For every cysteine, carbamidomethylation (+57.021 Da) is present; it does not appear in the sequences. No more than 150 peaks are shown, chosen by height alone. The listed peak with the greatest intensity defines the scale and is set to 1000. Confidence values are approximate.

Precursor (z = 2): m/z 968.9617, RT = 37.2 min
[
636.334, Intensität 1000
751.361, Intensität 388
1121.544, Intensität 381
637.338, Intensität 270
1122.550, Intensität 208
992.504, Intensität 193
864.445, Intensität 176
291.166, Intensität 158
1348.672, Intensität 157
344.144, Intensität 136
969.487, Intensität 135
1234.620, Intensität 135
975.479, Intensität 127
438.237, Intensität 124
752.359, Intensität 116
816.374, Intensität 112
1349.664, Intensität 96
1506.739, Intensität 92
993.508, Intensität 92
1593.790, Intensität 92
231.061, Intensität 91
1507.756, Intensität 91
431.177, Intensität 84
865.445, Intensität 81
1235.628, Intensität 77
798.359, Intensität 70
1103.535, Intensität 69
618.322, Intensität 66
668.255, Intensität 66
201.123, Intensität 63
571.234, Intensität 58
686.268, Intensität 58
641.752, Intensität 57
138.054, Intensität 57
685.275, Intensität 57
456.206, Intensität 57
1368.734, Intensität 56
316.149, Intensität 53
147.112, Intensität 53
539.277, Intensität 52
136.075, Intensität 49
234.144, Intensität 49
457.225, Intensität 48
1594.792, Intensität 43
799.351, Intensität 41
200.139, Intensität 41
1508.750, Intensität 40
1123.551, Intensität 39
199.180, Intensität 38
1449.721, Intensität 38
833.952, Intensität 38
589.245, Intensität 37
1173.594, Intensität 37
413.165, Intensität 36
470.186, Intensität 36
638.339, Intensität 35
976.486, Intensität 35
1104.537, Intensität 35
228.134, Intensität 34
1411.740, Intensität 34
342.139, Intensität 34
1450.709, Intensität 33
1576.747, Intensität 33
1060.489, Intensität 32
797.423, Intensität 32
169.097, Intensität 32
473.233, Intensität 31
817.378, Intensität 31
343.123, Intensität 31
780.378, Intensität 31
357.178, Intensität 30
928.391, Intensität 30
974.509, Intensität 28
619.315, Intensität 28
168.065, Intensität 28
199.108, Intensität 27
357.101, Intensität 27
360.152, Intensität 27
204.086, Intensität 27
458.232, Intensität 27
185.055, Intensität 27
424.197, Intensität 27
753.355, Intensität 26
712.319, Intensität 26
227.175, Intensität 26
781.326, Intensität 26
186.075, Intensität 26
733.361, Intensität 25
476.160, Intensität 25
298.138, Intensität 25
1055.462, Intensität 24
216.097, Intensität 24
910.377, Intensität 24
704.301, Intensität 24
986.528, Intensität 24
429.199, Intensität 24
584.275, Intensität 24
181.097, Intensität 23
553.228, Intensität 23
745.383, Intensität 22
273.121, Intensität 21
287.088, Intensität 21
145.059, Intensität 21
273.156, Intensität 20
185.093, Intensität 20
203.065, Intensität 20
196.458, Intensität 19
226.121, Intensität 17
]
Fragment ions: 147.11 (y1 +K) | 234.14 (y2 +S) | 291.17 (y3 +G) | 438.24 (y4 +F) | 539.28 (y5 +T) | 636.33 (y6 +P) | 751.36 (y7 +D) | 864.45 (y8 +I) | 992.50 (y9 +Q) | 1121.54 (y10 +E) | 1234.62 (y11 +L) | 1348.67 (y12 +N) | 1449.72 (y13 +T) | 1506.74 (y14 +G) | 231.06 (b2 +DD) | 344.14 (b3 +L) | 431.18 (b4 +S) | 589.25 (b6 +GT) | 816.37 (b8 +NL) | 273.16 (y3-18) | 618.32 (y6-18) | 975.48 (y9-17) | 1103.54 (y10-18) | 1576.75 (y15-17) | 413.17 (b4-18) | 470.19 (b5-18) | 571.23 (b6-18) | 685.28 (b7-18) | 686.27 (b7-17) | 798.36 (b8-18) | 799.35 (b8-17) | 928.39 (b9-17) | 1055.46 (b10-18) | 203.07 (a2) | 316.15 (a3) | 145.06 (int(SG)) | 181.10 (int(PT-18)) | 199.11 (int(PT)) | 200.14 (int(NL-28)) | 201.12 (int(LS)) | 216.10 (int(TN)) | 228.13 (int(NL)) | 273.12 (int(GTN)) | 357.18 (int(NLE)) | 360.15 (int(SGTN)) | 637.34 (y6 isotope) | 638.34 (y6 2nd isotope) | 752.36 (y7 isotope) | 753.36 (y7 2nd isotope) | 817.38 (b8 isotope) | 865.45 (y8 isotope) | 976.49 (y9-17 isotope) | 993.51 (y9 isotope) | 1104.54 (y10-18 isotope) | 1122.55 (y10 isotope) | 1123.55 (y10 2nd isotope) | 1235.63 (y11 isotope)
Interpretation: DDLSGTNLEQIDPTFGSK
Reliability: almost certain, 99%
Calculated mass: 1935.9062 Da | Precursor mass error: +1.4 ppm | Bond coverage: 16 of 17 | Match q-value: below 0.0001 | Precursor neutral mass: 1935.909 Da | Residues whose order the peaks leave open: none

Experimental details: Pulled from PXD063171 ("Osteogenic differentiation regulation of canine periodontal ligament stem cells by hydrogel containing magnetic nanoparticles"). The material is from Canis lupus lupus. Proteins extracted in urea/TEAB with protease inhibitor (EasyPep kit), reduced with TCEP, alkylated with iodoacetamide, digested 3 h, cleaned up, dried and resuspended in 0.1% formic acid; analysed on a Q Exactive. Conditions of this sample: material: periodontal ligament stem cells. The enzyme used for digestion was trypsin. MS instrument: Q Exactive.